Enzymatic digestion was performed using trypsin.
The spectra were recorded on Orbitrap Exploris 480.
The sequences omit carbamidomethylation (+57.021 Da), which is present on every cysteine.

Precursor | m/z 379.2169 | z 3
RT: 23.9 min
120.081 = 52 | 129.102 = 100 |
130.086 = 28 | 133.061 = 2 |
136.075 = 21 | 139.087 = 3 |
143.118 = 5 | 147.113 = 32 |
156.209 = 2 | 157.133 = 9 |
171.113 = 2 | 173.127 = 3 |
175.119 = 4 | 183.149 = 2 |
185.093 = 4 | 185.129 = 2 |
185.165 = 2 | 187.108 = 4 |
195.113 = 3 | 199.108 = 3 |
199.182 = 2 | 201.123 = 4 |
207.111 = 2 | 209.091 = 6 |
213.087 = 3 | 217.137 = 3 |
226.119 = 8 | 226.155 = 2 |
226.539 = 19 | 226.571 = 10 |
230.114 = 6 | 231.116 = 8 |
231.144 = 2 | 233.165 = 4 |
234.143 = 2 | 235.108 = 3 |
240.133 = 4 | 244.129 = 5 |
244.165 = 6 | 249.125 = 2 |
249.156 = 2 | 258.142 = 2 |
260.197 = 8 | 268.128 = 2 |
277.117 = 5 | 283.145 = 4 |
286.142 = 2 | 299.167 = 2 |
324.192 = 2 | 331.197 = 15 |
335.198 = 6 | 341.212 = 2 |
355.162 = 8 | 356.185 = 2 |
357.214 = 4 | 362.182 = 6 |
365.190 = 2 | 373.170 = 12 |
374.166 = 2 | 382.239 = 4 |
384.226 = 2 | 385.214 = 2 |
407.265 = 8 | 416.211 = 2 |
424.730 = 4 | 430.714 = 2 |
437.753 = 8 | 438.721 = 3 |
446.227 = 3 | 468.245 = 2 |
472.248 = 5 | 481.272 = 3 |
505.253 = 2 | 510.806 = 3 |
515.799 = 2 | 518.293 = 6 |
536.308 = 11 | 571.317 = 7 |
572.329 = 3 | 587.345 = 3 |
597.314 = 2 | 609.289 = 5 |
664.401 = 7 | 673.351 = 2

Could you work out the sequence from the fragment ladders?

For precursor m/z 379.2169 and charge 3+: neutral mass 1134.629 Da.

We read the y series from the C-terminus, starting from water plus a proton (19.018):
y1 147.113: +128.095 = K
y2 260.197: +113.084 = L/I
y3 407.265: +147.068 = F
y4 536.308: +129.043 = E
y5 664.401: +128.093 = K
Subtract the last y ion from the whole peptide (MH+): 471.24 = residues left unassigned

Start at 1.007 (a proton) and follow the b series from the N-terminus:
b2 244.129: +243.122 = a gap, perhaps D + K, or R + S
b3 373.170: +129.041 = E

Joining the ladders at b 373.170 and y 664.401: 99.07 = V

What the steps support is <gap 243.122>EVKEFLK; they leave the rest open. Leu and Ile weigh the same, so both are written L.

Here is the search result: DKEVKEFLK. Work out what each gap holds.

243.122 = DK (calculated 243.122)
Its calculated mass is 1134.628 Da, and the precursor gives 1134.629.

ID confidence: almost certain, 99%
Labelled peaks: 129.102 y1-H2O | 120.081 imm(F) | 147.113 y1 | 130.086 y1-NH3 | 373.170 b3 | 536.308 y4 | 407.265 y3 | 437.753 y7-H2O 2+ | 260.197 y2 | 226.119 b2-H2O | 355.162 b3-H2O | 664.401 y5 | 518.293 y4-H2O | 244.129 b2 | 382.239 y6 2+ | 357.214 internal-KEV | 510.806 y8 2+ | 438.721 b7 2+ | 356.185 b6-H2O 2+ | 365.190 b6 2+ | 324.192 y5-NH3 2+